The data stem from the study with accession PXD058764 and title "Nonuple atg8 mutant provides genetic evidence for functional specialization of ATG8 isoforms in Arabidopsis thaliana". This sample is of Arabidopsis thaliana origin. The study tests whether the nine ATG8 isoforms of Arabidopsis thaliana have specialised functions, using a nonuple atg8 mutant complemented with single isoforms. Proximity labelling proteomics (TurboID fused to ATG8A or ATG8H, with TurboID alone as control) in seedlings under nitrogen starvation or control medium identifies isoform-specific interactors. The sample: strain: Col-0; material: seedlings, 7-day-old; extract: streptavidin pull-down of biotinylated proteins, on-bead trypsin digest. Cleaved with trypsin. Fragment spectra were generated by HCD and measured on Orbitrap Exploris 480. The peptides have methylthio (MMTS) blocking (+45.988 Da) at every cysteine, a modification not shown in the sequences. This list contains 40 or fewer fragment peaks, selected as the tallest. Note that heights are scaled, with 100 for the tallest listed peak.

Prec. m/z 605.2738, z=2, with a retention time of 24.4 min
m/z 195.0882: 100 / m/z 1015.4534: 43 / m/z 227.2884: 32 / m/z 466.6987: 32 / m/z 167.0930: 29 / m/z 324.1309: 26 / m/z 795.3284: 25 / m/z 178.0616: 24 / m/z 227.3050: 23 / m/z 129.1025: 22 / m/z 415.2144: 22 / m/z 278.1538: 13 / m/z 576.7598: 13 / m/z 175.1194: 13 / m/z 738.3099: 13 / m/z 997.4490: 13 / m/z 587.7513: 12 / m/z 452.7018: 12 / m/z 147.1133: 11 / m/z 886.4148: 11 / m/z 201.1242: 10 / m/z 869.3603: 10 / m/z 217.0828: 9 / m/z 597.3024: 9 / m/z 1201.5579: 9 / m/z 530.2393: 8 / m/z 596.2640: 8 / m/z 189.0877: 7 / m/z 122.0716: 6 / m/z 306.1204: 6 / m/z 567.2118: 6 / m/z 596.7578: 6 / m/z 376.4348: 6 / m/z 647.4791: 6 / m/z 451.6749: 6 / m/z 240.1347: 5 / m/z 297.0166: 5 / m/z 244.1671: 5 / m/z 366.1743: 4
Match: GHEQDIDHMK
Match probability: 0.90
Other contenders: nothing close
Mods: none
Calculated mass: 1208.5244 Da
Error: +7.1 ppm
Matched intensity: 64%
Bonds covered: 8 of 9
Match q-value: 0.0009
Cleavage: one end was not made by the enzyme
Peak assignments:
y1-H2O	129.1025
y1	147.1133
a2	167.0930
b2	195.0882
y2	278.1538
b3-H2O	306.1204
b3	324.1309
y3	415.2144
b8^2+	466.6987
y4	530.2393
b5	567.2118
y9^2+	576.7598
precursor-H2O^2+	596.2640
precursor-NH3^2+	596.7578
b7	795.3284
y7	886.4148
y8-H2O	997.4490
y8	1015.4534